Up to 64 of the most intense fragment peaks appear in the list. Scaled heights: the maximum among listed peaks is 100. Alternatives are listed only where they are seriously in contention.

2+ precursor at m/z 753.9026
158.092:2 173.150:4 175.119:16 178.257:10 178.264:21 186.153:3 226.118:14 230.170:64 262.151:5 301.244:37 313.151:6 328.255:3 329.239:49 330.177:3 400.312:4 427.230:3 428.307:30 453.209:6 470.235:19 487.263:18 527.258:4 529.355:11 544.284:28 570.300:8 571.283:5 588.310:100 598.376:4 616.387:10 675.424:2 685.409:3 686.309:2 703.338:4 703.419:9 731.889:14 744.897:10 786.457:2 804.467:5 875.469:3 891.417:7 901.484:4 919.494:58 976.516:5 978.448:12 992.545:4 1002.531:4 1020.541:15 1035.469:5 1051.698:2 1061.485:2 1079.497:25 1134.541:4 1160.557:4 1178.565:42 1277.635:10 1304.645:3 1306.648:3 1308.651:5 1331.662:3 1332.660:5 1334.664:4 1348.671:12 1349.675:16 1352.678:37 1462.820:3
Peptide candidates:
* [+229.1629]-VVTSSTDTPQSR | almost certain, 99%
PTMs: a TMT 6/10/11-plex tag on the N-terminus
Calculated mass: 1505.7888 Da
Matched intensity: 74%
Bonds covered: 10 of 11
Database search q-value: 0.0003
Peak annotations:
y5 588.310
whole tag 230.170
b7 919.494
b1 329.239
y11 1178.565
a1 301.244
b2 428.307
y10 1079.497
y4-NH3 470.235
y4 487.263
y1 175.119
b8 1020.541
internal PQ 226.118
y9 978.448
b3 529.355
precursor-H2O++ 744.897
b4 616.387
b5 703.419
y5-H2O 570.300
y8 891.417
internal PQS 313.151
y2 262.151
y5-NH3 571.283
b6 804.467
a8 992.545
y6 703.338
y11-H2O 1160.557
a2 400.312
b4-H2O 598.376
b8-H2O 1002.531
b7-H2O 901.484
b5-H2O 685.409
y1-NH3 158.092
b6-H2O 786.457
a5 675.424
y6-NH3 686.309
y10-H2O 1061.485

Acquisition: In terms of species, the sample is from Cricetulus griseus. Experimental condition: tmt channels: CHO-K1-IgG cells, CHL-YN-IgG cells, lung tissue (triplicates); fraction: 23. The digestion used trypsin. The measurements used Orbitrap Fusion Lumos as the mass spectrometer and HCD for fragmentation.